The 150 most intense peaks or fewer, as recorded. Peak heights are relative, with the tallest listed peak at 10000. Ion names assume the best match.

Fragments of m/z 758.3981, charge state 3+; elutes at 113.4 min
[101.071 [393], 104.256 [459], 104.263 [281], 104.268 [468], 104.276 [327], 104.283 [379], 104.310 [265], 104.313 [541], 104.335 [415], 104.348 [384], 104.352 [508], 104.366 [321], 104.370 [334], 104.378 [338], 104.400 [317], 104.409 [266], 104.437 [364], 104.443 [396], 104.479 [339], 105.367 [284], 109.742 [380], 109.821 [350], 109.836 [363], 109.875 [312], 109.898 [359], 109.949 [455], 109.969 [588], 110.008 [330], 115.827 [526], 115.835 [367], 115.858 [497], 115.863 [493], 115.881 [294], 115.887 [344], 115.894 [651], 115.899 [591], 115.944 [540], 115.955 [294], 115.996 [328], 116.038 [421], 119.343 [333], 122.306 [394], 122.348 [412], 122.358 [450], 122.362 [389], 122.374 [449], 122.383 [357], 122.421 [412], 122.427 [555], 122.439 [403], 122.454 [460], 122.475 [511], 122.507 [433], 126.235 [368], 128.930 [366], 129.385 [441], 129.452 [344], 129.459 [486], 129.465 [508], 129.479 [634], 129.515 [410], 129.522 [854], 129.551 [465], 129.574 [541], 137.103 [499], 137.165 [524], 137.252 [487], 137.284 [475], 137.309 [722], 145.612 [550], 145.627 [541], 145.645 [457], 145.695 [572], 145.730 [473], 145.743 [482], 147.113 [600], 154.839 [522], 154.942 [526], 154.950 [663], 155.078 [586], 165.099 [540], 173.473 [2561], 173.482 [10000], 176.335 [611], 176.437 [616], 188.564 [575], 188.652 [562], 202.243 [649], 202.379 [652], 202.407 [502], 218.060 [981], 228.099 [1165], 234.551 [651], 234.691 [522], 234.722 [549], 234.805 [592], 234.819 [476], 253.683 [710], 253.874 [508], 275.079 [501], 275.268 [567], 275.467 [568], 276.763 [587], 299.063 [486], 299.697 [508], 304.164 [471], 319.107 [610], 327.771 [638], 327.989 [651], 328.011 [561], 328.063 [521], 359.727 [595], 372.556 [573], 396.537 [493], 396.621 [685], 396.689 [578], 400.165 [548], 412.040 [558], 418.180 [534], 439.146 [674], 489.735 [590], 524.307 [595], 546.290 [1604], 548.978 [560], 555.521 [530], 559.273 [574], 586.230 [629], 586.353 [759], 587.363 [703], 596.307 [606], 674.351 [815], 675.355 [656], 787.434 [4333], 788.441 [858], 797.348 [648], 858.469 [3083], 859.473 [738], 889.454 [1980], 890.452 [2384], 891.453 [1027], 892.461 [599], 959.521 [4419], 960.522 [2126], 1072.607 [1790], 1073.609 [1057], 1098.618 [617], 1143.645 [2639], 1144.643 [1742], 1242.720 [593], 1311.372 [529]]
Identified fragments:
147.113: y1
546.290: y5
674.351: y6
787.434: y7
858.469: y8
959.521: y9
1072.607: y10
1143.645: y11
1242.720: y12
218.060: b2
319.107: b3
418.180: b4
129.574: y2-H2O++
400.165: b4-H2O
586.230: b6-H2O
101.071: imm. Q
675.355: y6 isotope
788.441: y7 isotope
859.473: y8 isotope
960.522: y9 isotope
1073.609: y10 isotope
1144.643: y11 isotope
Candidate peptides: {"GC[+57.0215]TVADIVNTVAITAIQAQAEK": "firm"}
Elemental formula: C96H165N27O34S | Precursor mass error: -0.4 ppm

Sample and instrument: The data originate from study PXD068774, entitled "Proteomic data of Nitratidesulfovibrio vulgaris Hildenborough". Sample organism: Nitratidesulfovibrio vulgaris str. Hildenborough. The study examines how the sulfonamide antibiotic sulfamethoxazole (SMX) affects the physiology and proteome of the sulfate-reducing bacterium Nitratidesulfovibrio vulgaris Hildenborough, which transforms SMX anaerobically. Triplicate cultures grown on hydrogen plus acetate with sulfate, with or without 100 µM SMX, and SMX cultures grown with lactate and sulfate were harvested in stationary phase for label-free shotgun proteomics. The sample: strain: Hildenborough DSM 644; material: whole cell pellet; treatment: no sulfamethoxazole; dose: 0 µM; medium: hydrogen, acetate, sulfate; time: day 31, late stationary phase; extract: tryptic digest of crude extract. The digestion used trypsin. Instrument and fragmentation method: Orbitrap Fusion, HCD.